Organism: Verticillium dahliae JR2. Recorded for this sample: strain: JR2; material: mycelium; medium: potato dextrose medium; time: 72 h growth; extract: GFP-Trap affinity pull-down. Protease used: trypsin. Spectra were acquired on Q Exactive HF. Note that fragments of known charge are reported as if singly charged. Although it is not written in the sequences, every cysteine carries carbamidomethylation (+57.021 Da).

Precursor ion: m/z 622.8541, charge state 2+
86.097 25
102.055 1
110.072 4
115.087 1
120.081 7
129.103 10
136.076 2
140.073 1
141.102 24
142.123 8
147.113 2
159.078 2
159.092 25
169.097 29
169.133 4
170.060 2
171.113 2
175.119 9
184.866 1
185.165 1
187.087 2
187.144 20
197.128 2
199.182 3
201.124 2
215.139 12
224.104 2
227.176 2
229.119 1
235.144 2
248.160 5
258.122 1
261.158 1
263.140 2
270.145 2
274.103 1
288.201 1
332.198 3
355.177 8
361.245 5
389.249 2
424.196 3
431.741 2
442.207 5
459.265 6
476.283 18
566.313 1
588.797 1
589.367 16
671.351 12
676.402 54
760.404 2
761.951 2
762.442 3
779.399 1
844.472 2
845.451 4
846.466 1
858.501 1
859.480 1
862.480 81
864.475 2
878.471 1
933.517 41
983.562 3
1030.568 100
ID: ITPAWSISTLR
Confidence: high, 99%
Other candidates: none found
Precursor error: +0.9 ppm | Bonds covered: 10 of 10 | Observed mass: 1243.694 Da | Order not shown by the fragments: none
What each peak is:
ion	m/z
y1 +R	175.12
y2 +L	288.20
y3 +T	389.25
y4 +S	476.28
y5 +I	589.37
y6 +S	676.40
y7 +W	862.48
y7^2	431.74
y8 +A	933.52
y9 +P	1030.57
y10^2 +T	566.31
b2 +IT	215.14
y7-H2O	844.47
y7-NH3	845.45
b2-H2O	197.13
a2	187.14
int(PA-CO)	141.10
int(PA)	169.10
int(SI)	201.12
int(AW)	258.12
int(TPA)	270.15
int(PAW)	355.18
int(PAWS)	442.21
imm. L/I	86.10
imm. W	159.09